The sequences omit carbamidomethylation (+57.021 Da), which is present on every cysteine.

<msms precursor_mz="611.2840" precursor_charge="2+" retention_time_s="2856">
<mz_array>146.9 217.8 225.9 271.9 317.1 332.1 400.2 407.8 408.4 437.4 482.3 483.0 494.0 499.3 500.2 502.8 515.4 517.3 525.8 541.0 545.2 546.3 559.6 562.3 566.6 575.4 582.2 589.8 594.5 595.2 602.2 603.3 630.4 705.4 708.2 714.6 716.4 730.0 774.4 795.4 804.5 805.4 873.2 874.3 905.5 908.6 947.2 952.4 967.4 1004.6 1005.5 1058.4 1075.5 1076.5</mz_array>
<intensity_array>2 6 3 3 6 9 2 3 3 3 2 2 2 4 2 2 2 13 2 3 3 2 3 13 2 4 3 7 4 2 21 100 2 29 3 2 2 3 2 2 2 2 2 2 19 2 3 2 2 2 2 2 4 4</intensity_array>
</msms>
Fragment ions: 705.4 y7 | 602.2 prec-H2O++ | 905.5 y9 | 517.3 b5 | 332.1 y4 | 317.1 b3 | 1075.5 b11 | 499.3 b5-H2O | 947.2 b9 | 545.2 y6 | 804.5 y8
Top candidate: GCVTVCNVGGAK, secure
Molecular formula: C48H84N16O17S2 | Precursor error: -8.8 ppm | Matched intensity: 35% | Bonds covered: 7 of 11 | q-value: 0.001 | Stretches of unproven order: G1-V3, N7-V8, G10-A11

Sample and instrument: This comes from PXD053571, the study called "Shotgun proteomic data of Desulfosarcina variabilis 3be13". The sample comes from Desulfosarcina variabilis str. Montpellier. Desulfosarcina variabilis 3be13, a sulfate-reducing bacterium, was grown on different organic substrates and analysed by shotgun proteomics. The design compares protein abundance across substrate adaptation conditions with biological replicates. Sample conditions: strain: 3be13; material: cell pellet. The proteins had been digested by trypsin. The measurements were made on Bruker Daltonics amaZon series. Low-resolution MS/MS; allow 0.5 m/z on fragment masses.